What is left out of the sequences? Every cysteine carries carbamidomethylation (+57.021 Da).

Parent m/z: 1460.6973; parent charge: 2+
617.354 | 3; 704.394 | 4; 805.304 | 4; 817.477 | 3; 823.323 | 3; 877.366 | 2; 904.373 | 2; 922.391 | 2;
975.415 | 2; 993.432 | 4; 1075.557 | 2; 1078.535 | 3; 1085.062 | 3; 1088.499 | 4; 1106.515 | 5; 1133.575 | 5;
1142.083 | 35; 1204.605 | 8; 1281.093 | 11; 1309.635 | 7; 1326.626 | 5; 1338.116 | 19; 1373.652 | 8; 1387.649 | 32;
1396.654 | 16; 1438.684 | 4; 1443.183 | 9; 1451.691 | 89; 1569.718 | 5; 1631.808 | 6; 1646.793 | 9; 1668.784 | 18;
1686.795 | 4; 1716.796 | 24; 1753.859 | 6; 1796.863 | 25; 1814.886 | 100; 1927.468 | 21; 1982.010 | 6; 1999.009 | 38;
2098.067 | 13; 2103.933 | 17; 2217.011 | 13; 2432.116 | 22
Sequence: GGSTGYDNAVALPAGGRGDEEELSKENVK [99%]
Modified residues: none | Chemical formula: C121H194N36O48 | Calculated monoisotopic mass: 2919.3846 Da | Intensity explained: 82% | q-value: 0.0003 | Measured neutral mass: 2919.380 Da | Order not fixed by the main ion series: G1-T4, G5-D7, P13-A14, G15-D19, S24-K25
Assigned peaks: 1814.89 is y17, 1451.69 is p-18^2+, 1999.01 is y19, 1142.08 is y22^2+, 1387.65 is b28^2+, 1796.86 is y17-18, 1716.80 is b19, 2432.12 is b25, 1338.12 is b27^2+, 2103.93 is b22, 2217.01 is b23, 2098.07 is y20, 1281.09 is b26^2+, 1646.79 is y15, 1204.61 is y10, 1309.64 is y25^2+, 1106.52 is b12, 1133.58 is y22-17^2+, 993.43 is b11, 704.39 is y6, 1088.50 is b12-18, 805.30 is b9-18, 817.48 is y7, 1085.06 is y21^2+, 823.32 is b9, 975.42 is b11-18, 1075.56 is y9, 904.37 is b10-18, 922.39 is b10

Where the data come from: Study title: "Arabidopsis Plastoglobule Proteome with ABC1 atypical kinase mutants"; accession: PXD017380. The sample is from Arabidopsis thaliana. The study asks how loss of ABC1 atypical kinases changes the protein composition of chloroplast plastoglobules and thylakoids in Arabidopsis. Wild type and null mutants abc1k1, abc1k3 and abc1k6 were grown on soil, and plastoglobule and thylakoid proteins were separated on two gels (biological replicates). Each lane was cut into gel slices and analysed by label-free LC-MS/MS. Sample details: strain: Col-0; time: 2.5 weeks growth; medium: soil, 16 hour photoperiod. enzyme=trypsin. Which instrument? Q Exactive.